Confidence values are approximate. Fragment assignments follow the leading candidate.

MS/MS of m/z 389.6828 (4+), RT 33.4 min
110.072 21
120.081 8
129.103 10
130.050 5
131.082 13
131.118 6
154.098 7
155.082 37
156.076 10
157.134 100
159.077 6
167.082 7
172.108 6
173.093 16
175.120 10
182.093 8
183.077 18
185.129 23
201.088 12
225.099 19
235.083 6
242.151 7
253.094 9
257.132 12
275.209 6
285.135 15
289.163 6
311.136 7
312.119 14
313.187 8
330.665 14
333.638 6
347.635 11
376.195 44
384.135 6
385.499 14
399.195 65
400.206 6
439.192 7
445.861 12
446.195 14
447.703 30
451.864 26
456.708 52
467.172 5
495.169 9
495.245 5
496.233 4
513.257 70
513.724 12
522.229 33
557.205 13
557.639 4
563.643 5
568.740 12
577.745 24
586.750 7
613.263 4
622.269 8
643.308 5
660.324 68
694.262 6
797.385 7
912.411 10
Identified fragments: 110.072 (Imm-H), 120.081 (Imm-F), 157.134 (a2), 173.093 (int(AE-CO)), 175.120 (y1), 183.077 (int(AE-H2O)), 185.129 (b2), 201.088 (int(AE)), 225.099 (int(HS)), 242.151 (int(LQ)), 253.094 (int(N[Deamidated]H)), 257.132 (y4²⁺), 285.135 (int(HF)), 289.163 (y2), 313.187 (b3), 330.665 (y5²⁺), 376.195 (y3), 384.135 (int(MN[Deamidated]H)), 399.195 (y6²⁺), 447.703 (y7-H2O²⁺), 456.708 (y7²⁺), 495.245 (y4-H2O), 513.724 (b9-NH3²⁺), 577.745 (y9-H2O²⁺), 586.750 (y9²⁺), 613.263 (y10-H2O²⁺), 622.269 (y10²⁺), 660.324 (y5), 797.385 (y6), 912.411 (y7)
Call: ALQAEMN[Deamidated]HFHSNR
Estimated probability: 0.99
Theoretical neutral mass: 1554.6998 Da | Precursor mass error: +1.5 ppm | Backbone bonds with an ion: 10 of 12 | Source protein: Sorting nexin-9 (SNX9, Q9Y5X1) | Protein positions: 547-559 | Species: Homo sapiens | Measured neutral mass: 1554.702 Da

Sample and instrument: The sample under study is from Homo sapiens. Frag. method: HCD.